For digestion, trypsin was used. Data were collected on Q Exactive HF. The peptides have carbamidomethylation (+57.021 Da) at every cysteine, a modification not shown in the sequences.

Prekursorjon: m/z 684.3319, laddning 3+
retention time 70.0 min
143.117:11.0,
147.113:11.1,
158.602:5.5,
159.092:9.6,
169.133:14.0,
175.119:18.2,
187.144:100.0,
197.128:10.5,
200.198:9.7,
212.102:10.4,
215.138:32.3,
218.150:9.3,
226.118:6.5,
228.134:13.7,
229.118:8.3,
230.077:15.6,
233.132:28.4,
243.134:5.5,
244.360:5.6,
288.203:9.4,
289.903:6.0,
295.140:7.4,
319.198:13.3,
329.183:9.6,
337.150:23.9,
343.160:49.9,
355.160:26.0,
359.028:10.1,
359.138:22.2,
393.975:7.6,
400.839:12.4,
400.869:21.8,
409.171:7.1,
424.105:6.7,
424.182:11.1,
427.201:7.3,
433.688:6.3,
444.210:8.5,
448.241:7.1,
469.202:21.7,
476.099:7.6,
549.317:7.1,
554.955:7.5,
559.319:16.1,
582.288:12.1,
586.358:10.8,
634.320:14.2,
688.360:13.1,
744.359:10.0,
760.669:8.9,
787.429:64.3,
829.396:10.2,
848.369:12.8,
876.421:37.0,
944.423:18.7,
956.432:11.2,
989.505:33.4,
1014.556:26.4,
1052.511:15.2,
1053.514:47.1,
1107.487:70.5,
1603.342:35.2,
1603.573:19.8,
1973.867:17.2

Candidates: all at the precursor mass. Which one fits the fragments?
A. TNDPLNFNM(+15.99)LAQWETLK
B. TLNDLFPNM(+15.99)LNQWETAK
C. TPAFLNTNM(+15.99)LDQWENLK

Choice B (TLNDLFPNM(+15.99)LNQWETAK). b and y ions matched in the spectrum: 1 for A, 10 for B and 1 for C.

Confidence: confident
Explained peaks:
147.11,y1
159.09,immonium W
187.14,a2
197.13,b2-H2O
215.14,b2
218.15,y2
319.20,y3
329.18,b3
343.16,int LND
359.14,int PNM(+15.99)
444.21,b4
448.24,y4
634.32,y5
744.36,y6-H2O
876.42,y7
989.51,y8